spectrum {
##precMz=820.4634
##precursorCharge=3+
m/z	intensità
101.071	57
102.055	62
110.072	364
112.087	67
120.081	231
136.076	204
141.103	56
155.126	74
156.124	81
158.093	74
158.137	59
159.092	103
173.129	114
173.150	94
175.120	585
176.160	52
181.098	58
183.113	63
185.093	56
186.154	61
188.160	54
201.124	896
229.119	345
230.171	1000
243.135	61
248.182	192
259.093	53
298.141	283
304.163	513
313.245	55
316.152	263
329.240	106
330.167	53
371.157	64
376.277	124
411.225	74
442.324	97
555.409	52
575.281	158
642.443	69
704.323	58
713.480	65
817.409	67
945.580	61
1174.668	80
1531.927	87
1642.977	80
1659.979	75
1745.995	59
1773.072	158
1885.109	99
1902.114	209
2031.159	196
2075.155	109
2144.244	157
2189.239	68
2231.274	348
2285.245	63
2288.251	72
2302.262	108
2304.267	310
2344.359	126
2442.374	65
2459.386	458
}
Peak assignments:
y1 175.120
y2 304.163
y5 575.281
y6 704.323
y7 817.409
y8 1174.668
y9 1531.927
y10 1659.979
y11 1773.072
y12 1902.114
y13 2031.159
y14 2144.244
y15 2231.274
y16 2344.359
b2 229.119
b3 316.152
b10 1642.977
b12 1885.109
y1-NH3 158.093
b3-H2O 298.141
b4-H2O 411.225
a2 201.124
parent 2459.386
int. LE 243.135
int. EE 259.093
int. SLE 330.167
immonium Q 101.071
immonium E 102.055
immonium R-NH3 112.087
cleaved tag 230.171
Best hit: DLSLEEIQK(tmt)K(tmt)LEAAEER (99%)
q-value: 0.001; Observed mass: 2458.368 Da

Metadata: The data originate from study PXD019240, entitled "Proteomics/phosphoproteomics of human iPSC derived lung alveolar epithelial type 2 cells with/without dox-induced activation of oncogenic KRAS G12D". The material is from Homo sapiens. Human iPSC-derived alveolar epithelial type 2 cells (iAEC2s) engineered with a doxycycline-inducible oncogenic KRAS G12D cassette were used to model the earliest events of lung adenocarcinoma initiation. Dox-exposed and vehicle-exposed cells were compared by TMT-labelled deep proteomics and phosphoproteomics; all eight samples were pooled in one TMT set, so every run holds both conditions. Recorded for this sample: strain: iPSC line with NKX2-1 GFP and SFTPC tdTomato reporters; material: iPSC-derived alveolar epithelial type 2 cells; genotype: doxycycline-inducible KRAS G12D in AAVS1; extract: whole proteome; tmt mix: doxycycline vs vehicle. Proteins were digested with trypsin. The spectra were recorded on Q Exactive HF-X. Fragment peaks have been charge-reduced to 1+ wherever their charge could be determined.